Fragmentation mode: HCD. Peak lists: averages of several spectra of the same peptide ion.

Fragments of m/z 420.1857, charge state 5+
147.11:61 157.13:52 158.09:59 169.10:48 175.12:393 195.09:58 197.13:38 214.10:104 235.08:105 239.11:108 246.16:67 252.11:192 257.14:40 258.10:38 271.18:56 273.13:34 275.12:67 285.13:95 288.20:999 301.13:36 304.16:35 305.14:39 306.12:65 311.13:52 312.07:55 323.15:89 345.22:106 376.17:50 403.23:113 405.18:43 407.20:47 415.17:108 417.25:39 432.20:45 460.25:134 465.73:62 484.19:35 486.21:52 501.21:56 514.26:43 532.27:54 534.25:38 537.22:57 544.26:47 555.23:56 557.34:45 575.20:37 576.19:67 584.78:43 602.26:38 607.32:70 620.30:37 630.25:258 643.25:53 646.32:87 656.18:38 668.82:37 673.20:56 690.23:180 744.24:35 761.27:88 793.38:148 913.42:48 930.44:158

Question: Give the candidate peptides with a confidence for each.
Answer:
1. ANHYC[+57.0215]DPATHHFNEDIR (0.99)

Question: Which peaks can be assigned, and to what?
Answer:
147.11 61 ?
157.13 52 ?
158.09 59 a2
169.10 48 int(PA)
175.12 393 y1
195.09 58 ?
197.13 38 ?
214.10 104 ?
235.08 105 ?
239.11 108 int(TH)
246.16 67 ?
252.11 192 int(NH)
257.14 40 int(HF-28)
258.10 38 ?
271.18 56 y2-17
273.13 34 int(HY-28)
275.12 67 int(HH)
285.13 95 int(HF)
288.20 999 y2
301.13 36 int(HY)
304.16 35 ?
305.14 39 b3-18
306.12 65 b3-17
311.13 52 ?
312.07 55 ?
323.15 89 b3
345.22 106 ?
376.17 50 int(THH)
403.23 113 y3
405.18 43 ?
407.20 47 int(PATH)
415.17 108 int(NHY)
417.25 39 ?
432.20 45 ?
460.25 134 ?
465.73 62 y7^2+
484.19 35 ?
486.21 52 b4
501.21 56 ?
514.26 43 y4-18
532.27 54 y4
534.25 38 y8^2+
537.22 57 ?
544.26 47 int(PATHH)
555.23 56 ?
557.34 45 ?
575.20 37 int(NHYC[+57.0215])
576.19 67 int(HYC[+57.0215]D)
584.78 43 y9^2+
602.26 38 ?
607.32 70 ?
620.30 37 y10^2+
630.25 258 ?
643.25 53 ?
646.32 87 y5
656.18 38 ?
668.82 37 y11^2+
673.20 56 ?
690.23 180 ?
744.24 35 b6-17
761.27 88 b6
793.38 148 y6
913.42 48 y7-17
930.44 158 y7